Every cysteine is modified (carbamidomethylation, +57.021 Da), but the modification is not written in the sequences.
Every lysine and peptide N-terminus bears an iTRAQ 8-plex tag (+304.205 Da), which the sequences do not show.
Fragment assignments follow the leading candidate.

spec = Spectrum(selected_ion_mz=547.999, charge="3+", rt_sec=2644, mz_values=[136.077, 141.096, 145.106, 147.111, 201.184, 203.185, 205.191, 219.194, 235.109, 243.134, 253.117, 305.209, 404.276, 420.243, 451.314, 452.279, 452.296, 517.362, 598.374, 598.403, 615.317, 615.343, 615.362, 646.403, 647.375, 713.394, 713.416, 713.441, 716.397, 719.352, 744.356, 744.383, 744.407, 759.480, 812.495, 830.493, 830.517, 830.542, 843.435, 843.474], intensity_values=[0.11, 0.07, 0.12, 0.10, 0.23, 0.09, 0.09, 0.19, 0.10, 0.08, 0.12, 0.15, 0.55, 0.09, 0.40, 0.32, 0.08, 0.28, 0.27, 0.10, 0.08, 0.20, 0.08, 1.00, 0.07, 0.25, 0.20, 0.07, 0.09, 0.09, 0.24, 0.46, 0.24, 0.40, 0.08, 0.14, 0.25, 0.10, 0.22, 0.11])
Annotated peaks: y1+ at 451.314 | y2+ at 598.374 | y3+ at 713.416 | y4+ at 812.495 | b1+ at 404.276 | b2+ at 517.362 | b3+ at 646.403 | b4+ at 759.480 | b5+ at 830.517 | IE internal at 243.134 | tag ion at 305.209
Interpretation: VIELAVDFK
Match probability: 99%
Next best: none in contention
Formula: C63[13C]14H128N16[15N]2O20
Theoretical neutral mass: 1640.9963 Da
Intensity explained: 46%
Bonds covered: 8 of 8
Observed mass: 1640.975 Da
Order not shown by the fragments: none

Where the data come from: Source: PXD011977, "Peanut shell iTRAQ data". Biological source: Arachis hypogaea. Experimental condition: run type: fraction series; material: shell; extract: high-pH reversed-phase peptide fraction; itraq channels: mixed treatment conditions. The proteins were cleaved with trypsin. Instrument: TripleTOF 5600.